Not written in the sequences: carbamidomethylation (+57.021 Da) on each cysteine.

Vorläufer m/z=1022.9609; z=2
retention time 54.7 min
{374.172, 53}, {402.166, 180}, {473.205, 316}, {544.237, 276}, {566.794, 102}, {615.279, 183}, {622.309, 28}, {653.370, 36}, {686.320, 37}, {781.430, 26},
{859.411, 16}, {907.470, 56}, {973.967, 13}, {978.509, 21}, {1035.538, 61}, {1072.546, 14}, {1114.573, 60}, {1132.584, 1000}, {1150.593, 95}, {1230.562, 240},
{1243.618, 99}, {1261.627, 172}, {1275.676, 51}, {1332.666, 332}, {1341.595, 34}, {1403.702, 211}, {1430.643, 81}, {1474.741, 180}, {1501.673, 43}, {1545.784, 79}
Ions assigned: {"y11-H3PO4+": 1132.584, "y13-H3PO4+": 1332.666, "b4+": 473.205, "b5+": 544.237, "y11+": 1230.562, "y14-H3PO4+": 1403.702, "b6+": 615.279, "y15-H3PO4+": 1474.741, "b3+": 402.166, "y12-H3PO4+": 1261.627, "y11-H3PO4++": 566.794, "y13+": 1430.643, "y16-H3PO4+": 1545.784, "y10-H3PO4+": 1035.538, "y8-H3PO4+": 907.470, "a3+": 374.172, "y14+": 1501.673, "b7+": 686.320, "y5+": 653.370, "y12-H2O+": 1341.595, "y6+": 781.430, "y9-H3PO4+": 978.509, "precursor-H3PO4++": 973.967}
Ranking:
1. (+42.01)-MDLAAAAEPGAGS(+79.97)QHLEVR	0.99
Modifications: acetylation on the N-terminus and phosphorylation on S13 | Calculated monoisotopic mass: 2043.9085 Da | Matched intensity: 91% | Measured neutral mass: 2043.907 Da

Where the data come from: The specimen is from Homo sapiens. Sample details: strain: HL-60; material: acute myeloid leukaemia cell line cells; health: acute myeloid leukaemia; treatment: cytarabine; dose: 2 µM; time: 2 h; extract: phosphopeptide enrichment (TiO2). Proteins were proteolysed with trypsin. Analysis was carried out on Q Exactive.